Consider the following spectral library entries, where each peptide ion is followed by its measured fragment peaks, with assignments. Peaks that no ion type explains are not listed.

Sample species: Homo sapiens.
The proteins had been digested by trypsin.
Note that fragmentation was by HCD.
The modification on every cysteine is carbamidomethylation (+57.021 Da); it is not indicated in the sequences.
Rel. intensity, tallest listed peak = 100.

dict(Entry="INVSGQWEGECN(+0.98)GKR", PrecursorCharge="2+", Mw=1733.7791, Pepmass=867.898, mz=[101.071,175.119,186.124,200.139,211.107,228.135,273.118,327.201,360.235,475.260,635.297,821.354,950.393,1082.474,1136.479,1321.546], intensity=[10,75,20,11,7,100,6,8,97,8,26,37,26,7,11,9], ion=["imm Q","y1","int(GK)","a2","b2-NH3","b2","int(SGQ)","b3","y3","y4","y5","y7","y8","b10-H2O","y9","y11"])
Match confidence: very strong, 99%

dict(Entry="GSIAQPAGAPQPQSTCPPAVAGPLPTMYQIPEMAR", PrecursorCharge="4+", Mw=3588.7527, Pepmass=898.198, mz=[101.071,104.053,133.043,136.076,155.081,169.098,171.113,175.119,226.119,240.134,258.145,266.150,268.165,292.128,297.156,302.151,329.182,339.203,365.219,377.198,436.257,439.231,457.242,493.277,522.266,603.293,621.271,625.327,668.823,682.347,716.376,734.350,735.373,753.389,802.394,844.437,887.467,960.487,978.503,1007.500,1020.032,1020.527,1138.536,1239.574,1336.640,1546.748,1551.714,1603.819,1674.816], intensity=[7,10,7,21,6,5,6,8,25,21,18,19,7,9,8,12,22,6,16,6,12,12,25,9,17,100,11,5,30,7,26,7,11,27,5,18,10,5,20,28,40,55,10,6,46,7,11,8,6], ion=["imm Q","imm M","imm C(cam)","imm Y","int(GP)","int(PA)","int(AV)","y1","int(QP)","b3-H2O","b3","int(PPA)","int(PAV)","int(YQ)","int(AQP)","y5++","b4","int(QIP)","int(PPAV)","y3","int(PPAVA)","b5-H2O","b5","int(PPAVAG)","int(PAGAPQ)","y5","int(PTMYQ)","b7","y11++","b8","y6","int(PTMYQI)","b9-H2O","b9","y14++","y7","y16++","b11-H2O","b11","y8","y19++","y19++ iso1","y9","y10","y11","y13","b16","y14","y15"])
Match confidence: very strong, 99%